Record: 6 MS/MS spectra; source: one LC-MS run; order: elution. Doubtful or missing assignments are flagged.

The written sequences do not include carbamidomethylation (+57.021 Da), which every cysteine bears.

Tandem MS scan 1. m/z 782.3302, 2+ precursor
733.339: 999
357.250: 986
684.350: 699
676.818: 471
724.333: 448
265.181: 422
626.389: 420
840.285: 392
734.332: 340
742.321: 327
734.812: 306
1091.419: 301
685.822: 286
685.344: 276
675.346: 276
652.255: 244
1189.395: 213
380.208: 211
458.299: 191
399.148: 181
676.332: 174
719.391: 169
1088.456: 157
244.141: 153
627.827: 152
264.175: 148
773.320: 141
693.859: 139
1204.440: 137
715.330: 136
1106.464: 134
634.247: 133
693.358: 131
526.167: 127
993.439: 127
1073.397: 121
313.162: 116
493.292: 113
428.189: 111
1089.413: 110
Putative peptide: RSS[Phospho]DTSGS[Phospho]PATPLK (55%) or RS[Phospho]SDTSGS[Phospho]PATPLK (20%) or RSS[Phospho]DTS[Phospho]GSPATPLK (5%) or other (20%)
The site of the modification is ambiguous.
Fragment matches, assuming the first:
- p-98(2+), 733.339
- y3, 357.250
- y6, 626.389
- b8-98, 840.285
- y12-17(2+), 652.255
- b11-18, 1189.395
- y4, 458.299
- b2, 244.141
- p-18(2+), 773.320
- b4, 526.167
- b3-98, 313.162
- b4-98, 428.189

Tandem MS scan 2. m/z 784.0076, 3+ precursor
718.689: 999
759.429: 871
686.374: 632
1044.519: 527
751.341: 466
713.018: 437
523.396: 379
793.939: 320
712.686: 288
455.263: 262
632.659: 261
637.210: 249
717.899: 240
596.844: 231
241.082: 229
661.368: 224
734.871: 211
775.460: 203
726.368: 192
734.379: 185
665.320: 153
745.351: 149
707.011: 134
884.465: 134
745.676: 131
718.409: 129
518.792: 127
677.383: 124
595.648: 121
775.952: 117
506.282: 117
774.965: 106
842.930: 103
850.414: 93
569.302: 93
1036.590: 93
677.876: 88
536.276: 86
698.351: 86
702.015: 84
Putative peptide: [Gln->pyro-Glu]-QEES[Phospho]ES[Phospho]PVERPLKENPPNK (99%)
Chemical formula: C93H150N26O41P2
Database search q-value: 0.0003
Fragment matches:
- y13(2+), 759.429
- p-98(3+), 751.341
- y14-98(2+), 793.939
- y4, 455.263
- y10(2+), 596.844
- b2, 241.082
- y11(2+), 661.368
- y9(2+), 518.792
- y14(2+), 842.930
- y5, 569.302
- y9, 1036.590
- y6, 698.351

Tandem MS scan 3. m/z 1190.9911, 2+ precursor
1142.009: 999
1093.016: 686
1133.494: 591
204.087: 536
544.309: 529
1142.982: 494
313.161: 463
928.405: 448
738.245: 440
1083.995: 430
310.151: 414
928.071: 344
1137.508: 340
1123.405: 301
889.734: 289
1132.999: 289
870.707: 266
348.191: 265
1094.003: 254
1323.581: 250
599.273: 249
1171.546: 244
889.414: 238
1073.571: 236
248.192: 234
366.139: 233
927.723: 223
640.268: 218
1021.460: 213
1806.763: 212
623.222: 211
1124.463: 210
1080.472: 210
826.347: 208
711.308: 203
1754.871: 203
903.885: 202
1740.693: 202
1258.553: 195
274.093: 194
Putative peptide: RSS[Phospho]PDDGNDVSPYSLS[Phospho]PVSNK (75%) or RS[Phospho]SPDDGNDVSPYSLS[Phospho]PVSNK (10%) or other (15%)
The site of the modification is ambiguous.
Fragment matches, assuming the first:
- p-98(2+), 1142.009
- y5, 544.309
- b3-98, 313.161
- y17-18(2+), 928.405
- b6, 738.245
- b10, 1123.405
- y3, 348.191
- y10, 1171.546
- y10-98, 1073.571
- b6-98, 640.268
- b5, 623.222
- y6, 711.308
- y11, 1258.553

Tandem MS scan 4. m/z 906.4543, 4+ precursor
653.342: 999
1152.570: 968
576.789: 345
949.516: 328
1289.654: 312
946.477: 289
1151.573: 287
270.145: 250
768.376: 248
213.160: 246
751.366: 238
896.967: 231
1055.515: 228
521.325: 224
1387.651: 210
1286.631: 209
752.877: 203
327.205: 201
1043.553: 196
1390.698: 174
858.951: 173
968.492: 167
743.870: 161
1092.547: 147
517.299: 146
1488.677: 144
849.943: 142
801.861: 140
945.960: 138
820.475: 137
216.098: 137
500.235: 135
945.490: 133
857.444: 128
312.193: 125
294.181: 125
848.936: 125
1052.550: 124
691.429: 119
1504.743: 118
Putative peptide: ESQLAHIKDEPPPLS[Phospho]PAPLTPATPSSLDPFFSR (55%) or ESQLAHIKDEPPPLSPAPLT[Phospho]PATPSSLDPFFSR (30%) or other (15%)
The site of the modification is ambiguous.
Fragment matches, assuming the first:
- y5, 653.342
- y10, 1152.570
- y10(2+), 576.789
- b10, 1151.573
- internal TPA, 270.145
- y6, 768.376
- b17-98(2+), 896.967
- y9, 1055.515
- y14-18(2+), 752.877
- y8, 968.492
- b20-18(2+), 1092.547
- b17(2+), 945.960
- internal SQ, 216.098
- internal PSSLD, 500.235
- b18-98(2+), 945.490
- internal PLT, 312.193
- internal PLT-18, 294.181
- b20-98(2+), 1052.550
- y14-18, 1504.743

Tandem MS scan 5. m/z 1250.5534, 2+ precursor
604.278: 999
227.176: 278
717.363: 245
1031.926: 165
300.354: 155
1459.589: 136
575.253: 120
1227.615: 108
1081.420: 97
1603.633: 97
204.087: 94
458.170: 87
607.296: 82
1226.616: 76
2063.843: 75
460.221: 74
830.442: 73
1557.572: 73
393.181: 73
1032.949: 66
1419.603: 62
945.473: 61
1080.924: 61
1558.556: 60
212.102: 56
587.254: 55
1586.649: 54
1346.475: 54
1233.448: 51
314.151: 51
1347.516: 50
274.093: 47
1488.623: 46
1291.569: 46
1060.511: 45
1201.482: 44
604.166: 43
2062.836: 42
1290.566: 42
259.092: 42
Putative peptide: ILLPSFQDS[Phospho]EDDDDILPNMDK (95%)
Chemical formula: C104H163N24O43PS
Fragment matches:
- y5, 604.278
- b2, 227.176
- y6, 717.363
- y18-98(2+), 1031.926
- y18(2+)+i, 1081.420
- y14-98, 1603.633
- internal PNMD, 458.170
- internal PSFQ, 460.221
- y7, 830.442
- y3, 393.181
- y12, 1419.603
- y8, 945.473
- y18(2+), 1080.924
- internal PN, 212.102
- y5-17, 587.254
- y13-98, 1488.623
- y11+i, 1291.569
- y9, 1060.511
- y11, 1290.566

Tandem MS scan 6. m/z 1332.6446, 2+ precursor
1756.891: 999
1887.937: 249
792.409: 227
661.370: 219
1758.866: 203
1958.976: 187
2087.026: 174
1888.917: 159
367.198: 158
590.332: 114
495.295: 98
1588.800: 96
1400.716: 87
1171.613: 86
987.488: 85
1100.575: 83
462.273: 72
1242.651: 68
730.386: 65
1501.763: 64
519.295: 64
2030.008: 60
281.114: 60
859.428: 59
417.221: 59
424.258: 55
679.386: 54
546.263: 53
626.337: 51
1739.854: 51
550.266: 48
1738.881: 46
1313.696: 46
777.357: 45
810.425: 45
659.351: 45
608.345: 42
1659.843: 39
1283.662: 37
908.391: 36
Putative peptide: PSS[Phospho]LLGAAMPASTSAAALQEALENAGR (50%) or PS[Phospho]SLLGAAMPASTSAAALQEALENAGR (45%)
The site of the modification is ambiguous.
Fragment matches, assuming the first:
- y18, 1756.891
- y19, 1887.937
- y20, 1958.976
- y22, 2087.026
- b4-98, 367.198
- y16, 1588.800
- y14, 1400.716
- y11, 1171.613
- y9, 987.488
- y10, 1100.575
- y12, 1242.651
- y7, 730.386
- y15, 1501.763
- y21, 2030.008
- y8, 859.428
- y4, 417.221
- b8-98, 679.386
- y5, 546.263
- y18-17, 1739.854
- y18-18, 1738.881
- y13, 1313.696
- b8, 777.357
- b9-98, 810.425
- y6, 659.351
- b7-98, 608.345
- y17, 1659.843
- p-98(2+), 1283.662
- b9, 908.391

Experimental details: Taxonomy: Homo sapiens. The study asks why CD22BBz CAR T-cells respond poorly to antigen-low leukemia, using SILAC phosphoproteomics. CD22BBz CAR Jurkat cells were co-incubated for 15 minutes with NALM6 cells expressing wild-type or low CD22. Heavy and light CAR-Jurkat cells were mixed per replicate, with label-flip in two of four replicates. Sample details: strain: Jurkat (CD22BBz CAR clone) co-incubated with NALM6; material: cells; time: 15 min co-incubation; extract: phosphopeptides (TiO2 and Fe-NTA enrichment); fraction: high pH fraction 6. Peptides were generated by digestion with trypsin. Data were collected with HCD fragmentation on Q Exactive HF-X.